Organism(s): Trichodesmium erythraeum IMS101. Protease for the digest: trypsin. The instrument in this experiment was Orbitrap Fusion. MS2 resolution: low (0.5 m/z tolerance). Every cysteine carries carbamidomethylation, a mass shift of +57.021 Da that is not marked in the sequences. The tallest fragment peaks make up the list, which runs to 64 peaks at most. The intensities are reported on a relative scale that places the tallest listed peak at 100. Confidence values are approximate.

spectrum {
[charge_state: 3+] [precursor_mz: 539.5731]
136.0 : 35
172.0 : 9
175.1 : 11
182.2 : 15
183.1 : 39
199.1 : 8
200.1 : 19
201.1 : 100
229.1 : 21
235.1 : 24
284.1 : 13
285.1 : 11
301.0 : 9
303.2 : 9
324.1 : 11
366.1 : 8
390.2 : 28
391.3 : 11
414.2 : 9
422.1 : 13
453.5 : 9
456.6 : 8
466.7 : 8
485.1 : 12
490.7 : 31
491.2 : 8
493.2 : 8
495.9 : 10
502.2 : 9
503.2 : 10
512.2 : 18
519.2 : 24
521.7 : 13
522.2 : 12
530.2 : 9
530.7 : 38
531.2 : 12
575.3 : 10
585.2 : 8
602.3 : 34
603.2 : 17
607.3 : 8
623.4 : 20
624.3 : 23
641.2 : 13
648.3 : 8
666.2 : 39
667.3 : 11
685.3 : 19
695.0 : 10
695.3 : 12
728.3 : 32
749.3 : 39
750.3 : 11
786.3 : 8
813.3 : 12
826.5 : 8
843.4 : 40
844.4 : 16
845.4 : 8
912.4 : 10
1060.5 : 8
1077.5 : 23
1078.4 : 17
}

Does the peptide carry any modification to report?
Yes, it is modified: oxidation on M8 and oxidation on M9.

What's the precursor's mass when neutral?
In daltons, 1615.697, from (m/z − 1.00728) × 3.

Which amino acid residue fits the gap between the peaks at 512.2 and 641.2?
The distance between the peaks is 129.0, which fits the residue mass of glutamate (E), 129.0.

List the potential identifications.
QVLGNEYM(ox)M(ox)ESQR (confidence 0.99)

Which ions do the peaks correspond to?
imm(Y)	136.0
y1	175.1
a2	200.1
y2	303.2
b3-17	324.1
y3	390.2
y4-17	502.2
b5	512.2
y4	519.2
b6	641.2
y5-18	648.3
y5	666.2
y5 13C	667.3
y11^2+	695.3
b7-18	786.3
y6	813.3

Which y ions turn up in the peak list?
y1, y2, y3, y4, y5, y6 and y11.

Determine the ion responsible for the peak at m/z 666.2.
m/z 666.2 is y5: the last 5 residues (MESQR), charge 1+.